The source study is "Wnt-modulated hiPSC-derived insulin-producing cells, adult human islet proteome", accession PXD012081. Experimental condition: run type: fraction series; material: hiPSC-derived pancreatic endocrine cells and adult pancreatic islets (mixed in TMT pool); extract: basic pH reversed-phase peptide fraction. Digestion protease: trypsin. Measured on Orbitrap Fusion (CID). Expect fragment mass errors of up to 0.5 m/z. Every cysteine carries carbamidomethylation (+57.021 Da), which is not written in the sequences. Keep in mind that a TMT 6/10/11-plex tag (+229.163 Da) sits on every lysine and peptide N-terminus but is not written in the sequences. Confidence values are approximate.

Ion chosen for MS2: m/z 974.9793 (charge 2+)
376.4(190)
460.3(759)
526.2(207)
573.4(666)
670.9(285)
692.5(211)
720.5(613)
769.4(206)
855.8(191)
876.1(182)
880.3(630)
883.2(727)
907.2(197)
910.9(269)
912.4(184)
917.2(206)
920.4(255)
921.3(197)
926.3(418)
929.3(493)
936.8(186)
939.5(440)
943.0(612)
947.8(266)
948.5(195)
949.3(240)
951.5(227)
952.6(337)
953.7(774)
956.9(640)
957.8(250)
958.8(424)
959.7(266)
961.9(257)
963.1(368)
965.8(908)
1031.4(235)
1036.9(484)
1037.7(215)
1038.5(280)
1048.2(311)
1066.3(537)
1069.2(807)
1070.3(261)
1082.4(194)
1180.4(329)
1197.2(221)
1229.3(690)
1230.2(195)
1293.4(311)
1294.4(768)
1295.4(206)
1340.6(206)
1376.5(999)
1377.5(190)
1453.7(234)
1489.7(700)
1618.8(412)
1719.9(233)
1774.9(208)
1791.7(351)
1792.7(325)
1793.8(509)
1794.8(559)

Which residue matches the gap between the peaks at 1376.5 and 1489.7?
They sit 113.2 apart, and that matches leucine or isoleucine (L/I) (residue mass 113.1).

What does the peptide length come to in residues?
The peptide has 14 residues.

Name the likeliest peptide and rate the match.
  TELFCSVNCLSAYR | high

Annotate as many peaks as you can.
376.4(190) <unassigned>
460.3(759) <b2>
526.2(207) <y9-H2O^2>
573.4(666) <b3>
670.9(285) <unassigned>
692.5(211) <a4>
720.5(613) <b4>
769.4(206) <y6>
855.8(191) <unassigned>
876.1(182) <unassigned>
880.3(630) <b5>
883.2(727) <y7>
907.2(197) <unassigned>
910.9(269) <unassigned>
912.4(184) <unassigned>
917.2(206) <unassigned>
920.4(255) <unassigned>
921.3(197) <unassigned>
926.3(418) <unassigned>
929.3(493) <unassigned>
936.8(186) <unassigned>
939.5(440) <unassigned>
943.0(612) <unassigned>
947.8(266) <unassigned>
948.5(195) <unassigned>
949.3(240) <b6-H2O>
951.5(227) <unassigned>
952.6(337) <unassigned>
953.7(774) <unassigned>
956.9(640) <unassigned>
957.8(250) <unassigned>
958.8(424) <unassigned>
959.7(266) <unassigned>
961.9(257) <unassigned>
963.1(368) <unassigned>
965.8(908) <p-H2O^2>
1031.4(235) <unassigned>
1036.9(484) <unassigned>
1037.7(215) <unassigned>
1038.5(280) <a7>
1048.2(311) <unassigned>
1066.3(537) <b7>
1069.2(807) <y9>
1070.3(261) <y9 M+1>
1082.4(194) <unassigned>
1180.4(329) <b8>
1197.2(221) <unassigned>
1229.3(690) <y10>
1230.2(195) <y10 M+1>
1293.4(311) <unassigned>
1294.4(768) <unassigned>
1295.4(206) <unassigned>
1340.6(206) <b9>
1376.5(999) <y11>
1377.5(190) <y11 M+1>
1453.7(234) <b10>
1489.7(700) <y12>
1618.8(412) <y13>
1719.9(233) <unassigned>
1774.9(208) <b13>
1791.7(351) <unassigned>
1792.7(325) <unassigned>
1793.8(509) <unassigned>
1794.8(559) <unassigned>

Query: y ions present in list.
y6, y7, y9, y10, y11, y12 and y13.